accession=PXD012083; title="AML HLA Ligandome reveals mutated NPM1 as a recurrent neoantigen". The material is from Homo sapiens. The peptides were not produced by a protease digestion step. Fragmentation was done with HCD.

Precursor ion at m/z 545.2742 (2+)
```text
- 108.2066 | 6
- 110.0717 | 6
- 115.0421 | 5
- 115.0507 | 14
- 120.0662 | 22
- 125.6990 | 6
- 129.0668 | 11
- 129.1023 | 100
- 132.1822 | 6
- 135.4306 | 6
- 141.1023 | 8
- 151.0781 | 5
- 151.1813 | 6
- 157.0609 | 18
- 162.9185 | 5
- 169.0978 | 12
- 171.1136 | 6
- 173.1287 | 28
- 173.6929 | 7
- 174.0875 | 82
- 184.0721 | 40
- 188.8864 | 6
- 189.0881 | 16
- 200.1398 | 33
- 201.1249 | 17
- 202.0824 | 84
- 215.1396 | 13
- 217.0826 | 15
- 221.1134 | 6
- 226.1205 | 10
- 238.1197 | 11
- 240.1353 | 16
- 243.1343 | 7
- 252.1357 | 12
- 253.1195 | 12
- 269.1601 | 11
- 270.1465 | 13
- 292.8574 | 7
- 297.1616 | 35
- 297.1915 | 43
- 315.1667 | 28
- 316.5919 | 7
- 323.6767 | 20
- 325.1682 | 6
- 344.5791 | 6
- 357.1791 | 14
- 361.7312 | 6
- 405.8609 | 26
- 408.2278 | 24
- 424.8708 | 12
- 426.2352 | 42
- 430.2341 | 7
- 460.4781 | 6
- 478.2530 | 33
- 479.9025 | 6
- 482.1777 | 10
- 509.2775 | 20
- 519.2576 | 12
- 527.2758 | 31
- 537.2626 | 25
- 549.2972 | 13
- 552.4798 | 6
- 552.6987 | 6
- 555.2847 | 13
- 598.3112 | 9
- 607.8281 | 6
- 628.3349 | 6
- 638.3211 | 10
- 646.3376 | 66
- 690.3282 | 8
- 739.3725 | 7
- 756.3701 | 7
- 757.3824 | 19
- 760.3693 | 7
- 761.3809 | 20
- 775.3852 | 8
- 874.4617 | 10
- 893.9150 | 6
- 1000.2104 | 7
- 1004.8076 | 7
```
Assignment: NSIEPAKETT, 99%
Modified residues: none
Elemental formula: C45H76N12O19
Calculated mass: 1088.5350 Da
Mass error: -1.0 ppm
Explained intensity: 41%
Neutral mass: 1088.534 Da
Order taken from the database: N1-S2, K7-E8
Annotated peaks: y1 120.07, y2 221.11, y4 478.25, y5 549.30, y6 646.34, y6²⁺ 323.68, y7 775.39, b2 202.08, b3 315.17, y6-H2O 628.33, y7-H2O 757.38, b2-H2O 184.07, b3-H2O 297.16, a2 174.09, PAK internal 297.19, EPAK internal 426.24, AKET internal 430.23